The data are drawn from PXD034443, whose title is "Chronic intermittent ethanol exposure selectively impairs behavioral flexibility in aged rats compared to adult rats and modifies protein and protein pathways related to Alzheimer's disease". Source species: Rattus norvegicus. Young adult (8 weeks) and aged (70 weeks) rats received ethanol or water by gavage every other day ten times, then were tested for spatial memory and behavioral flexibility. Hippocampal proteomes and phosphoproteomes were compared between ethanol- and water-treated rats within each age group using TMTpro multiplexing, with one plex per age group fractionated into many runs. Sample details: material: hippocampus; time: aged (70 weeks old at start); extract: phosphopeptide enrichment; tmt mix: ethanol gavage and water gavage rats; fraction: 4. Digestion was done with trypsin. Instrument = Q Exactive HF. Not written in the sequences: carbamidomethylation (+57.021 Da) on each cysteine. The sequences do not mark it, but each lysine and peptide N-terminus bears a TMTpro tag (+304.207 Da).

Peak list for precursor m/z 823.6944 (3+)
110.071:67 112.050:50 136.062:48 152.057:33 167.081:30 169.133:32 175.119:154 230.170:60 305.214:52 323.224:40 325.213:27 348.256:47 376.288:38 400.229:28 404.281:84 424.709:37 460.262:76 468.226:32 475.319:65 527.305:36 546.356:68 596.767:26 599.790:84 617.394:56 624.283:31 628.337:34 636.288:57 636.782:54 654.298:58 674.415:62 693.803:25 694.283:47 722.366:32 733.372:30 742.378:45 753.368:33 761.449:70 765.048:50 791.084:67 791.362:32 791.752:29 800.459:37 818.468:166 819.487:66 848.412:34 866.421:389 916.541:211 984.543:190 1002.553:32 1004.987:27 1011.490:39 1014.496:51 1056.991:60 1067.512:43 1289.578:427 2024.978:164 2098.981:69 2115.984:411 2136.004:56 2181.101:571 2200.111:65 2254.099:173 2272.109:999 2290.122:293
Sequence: VAAAGSGPS(+79.97)PPCS(+79.97)PGHDRER, very high, 99%
Mods: phosphorylation on S9 and phosphorylation on S13 | Theoretical neutral mass: 2468.0630 Da | Cleavages seen: 11 of 19 | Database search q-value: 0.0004 | Source protein: Phosphatidylinositol 4-kinase type 2-alpha (Pi4k2a, Q99M64) | Neutral mass: 2468.061 Da | Order not fixed by the main ion series: P8-S9, P10-S13, P14-D17, R18-E19
Assigned peaks:
m/z 175.119: y1
m/z 460.262: y3
m/z 866.421: y7
m/z 694.283: y11^2
m/z 404.281: b1
m/z 475.319: b2
m/z 546.356: b3
m/z 617.394: b4
m/z 674.415: b5
m/z 761.449: b6
m/z 818.468: b7
m/z 848.412: y7-H2O
m/z 424.709: y7-H2O^2
m/z 468.226: y8-H3PO4^2
m/z 596.767: y10-H3PO4^2
m/z 1289.578: y11-H3PO4
m/z 800.459: b7-H2O
m/z 984.543: b9-H3PO4
m/z 376.288: a1
m/z 110.071: imm H
m/z 305.214: cleaved tag